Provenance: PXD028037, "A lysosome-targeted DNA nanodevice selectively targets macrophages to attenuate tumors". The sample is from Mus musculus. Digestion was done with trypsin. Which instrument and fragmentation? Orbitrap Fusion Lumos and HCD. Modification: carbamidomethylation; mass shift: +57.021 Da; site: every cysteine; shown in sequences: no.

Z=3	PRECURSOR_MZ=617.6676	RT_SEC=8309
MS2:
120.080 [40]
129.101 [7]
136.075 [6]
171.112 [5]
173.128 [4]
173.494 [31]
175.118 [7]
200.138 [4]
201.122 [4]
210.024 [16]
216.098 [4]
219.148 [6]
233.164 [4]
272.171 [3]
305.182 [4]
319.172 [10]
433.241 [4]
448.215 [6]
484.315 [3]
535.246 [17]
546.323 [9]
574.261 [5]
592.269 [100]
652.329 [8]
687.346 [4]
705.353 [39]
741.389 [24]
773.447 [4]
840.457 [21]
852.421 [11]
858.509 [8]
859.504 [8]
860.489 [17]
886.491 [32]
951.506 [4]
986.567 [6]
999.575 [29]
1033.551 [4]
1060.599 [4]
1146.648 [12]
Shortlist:
1. KIEITSVDLFLGSESGR [near certain]
Monoisotopic mass: 1849.9785 Da
Precursor error: +1.3 ppm
Bond coverage: 9 of 16
Protein: Trafficking protein particle complex subunit 11 (Trappc11, B2RXC1)
Protein positions: 681-697
Precursor neutral mass: 1849.981 Da
Order taken from the database: K1-I4, T5-D8, S15-G16
Peak annotations:
imm(F): 120.080
internal-LG: 171.112
y1: 175.118
y4-NH3++: 216.098
y3: 319.172
y4: 448.215
b4: 484.315
y5: 535.246
y6-H2O: 574.261
y6: 592.269
y7-H2O: 687.346
y7: 705.353
y8: 852.421
b8: 886.491
b9: 999.575
b10: 1146.648